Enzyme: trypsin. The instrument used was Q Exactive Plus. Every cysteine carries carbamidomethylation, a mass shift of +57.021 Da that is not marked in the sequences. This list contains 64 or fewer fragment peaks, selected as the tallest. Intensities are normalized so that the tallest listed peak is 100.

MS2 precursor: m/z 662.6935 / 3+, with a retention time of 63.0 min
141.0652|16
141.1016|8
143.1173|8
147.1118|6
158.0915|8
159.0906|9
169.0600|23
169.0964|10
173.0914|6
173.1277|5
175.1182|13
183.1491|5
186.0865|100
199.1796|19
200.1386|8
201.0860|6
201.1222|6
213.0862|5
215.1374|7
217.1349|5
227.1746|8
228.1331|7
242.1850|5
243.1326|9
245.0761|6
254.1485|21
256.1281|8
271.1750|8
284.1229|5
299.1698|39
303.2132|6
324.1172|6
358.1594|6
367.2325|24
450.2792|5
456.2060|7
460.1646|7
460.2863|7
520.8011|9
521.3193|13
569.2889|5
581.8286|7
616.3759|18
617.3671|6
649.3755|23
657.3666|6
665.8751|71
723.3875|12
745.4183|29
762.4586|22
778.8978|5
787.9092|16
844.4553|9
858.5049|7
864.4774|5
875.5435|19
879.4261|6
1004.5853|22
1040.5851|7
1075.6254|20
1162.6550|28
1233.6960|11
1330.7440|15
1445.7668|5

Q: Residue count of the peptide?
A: Residue count: 18.

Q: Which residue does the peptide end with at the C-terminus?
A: Lysine (K)

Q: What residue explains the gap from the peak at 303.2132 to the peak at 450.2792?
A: Observed difference: 147.0660. Matching residue: phenylalanine (F). Residue mass: 147.0684.

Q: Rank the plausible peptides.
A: ANLIEDPASAELLQAFRK
Estimated probability: 99%
Lower-ranked matches: none in contention

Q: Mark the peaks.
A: {"b2": 186.09, "y12 2+": 665.88, "b3": 299.17, "y10": 1162.66, "y5": 649.38, "b2-NH3": 169.06, "y6": 762.46, "y8": 1004.59, "y9": 1075.63, "y7": 875.54, "internal LI-CO": 199.18, "y14 2+": 787.91, "y12": 1330.74, "y4": 521.32, "y13 2+": 723.39, "y11": 1233.70, "internal PA": 169.10, "y15 2+": 844.46, "internal IE": 243.13, "internal LI": 227.17, "internal PAS": 256.13, "internal PA-CO": 141.10, "internal NL-CO": 200.14, "a3": 271.18, "a2": 158.09, "internal IE-CO": 215.14, "y10 2+": 581.83, "internal PASAE": 456.21, "internal NL": 228.13, "internal AE-CO": 173.09, "internal AE": 201.09, "internal IED": 358.16, "internal ED": 245.08, "y2": 303.21, "y1": 147.11, "y12-NH3 2+": 657.37, "y14-H2O 2+": 778.90, "y3": 450.28, "internal DP": 213.09, "internal PASAEL": 569.29, "internal DPA": 284.12, "y13": 1445.77}

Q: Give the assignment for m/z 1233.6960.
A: The ion observed at m/z 1233.6960 is y11. It represents the last 11 residues (ASAELLQAFRK), charge 1+.

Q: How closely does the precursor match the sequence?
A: The theoretical m/z is 662.6933, which gives an error of +0.2 ppm.

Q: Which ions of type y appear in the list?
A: y1, y2, y3, y4, y5, y6, y7, y8, y9, y10, y11, y12, y13, y14 and y15.

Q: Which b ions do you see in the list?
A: b2 and b3.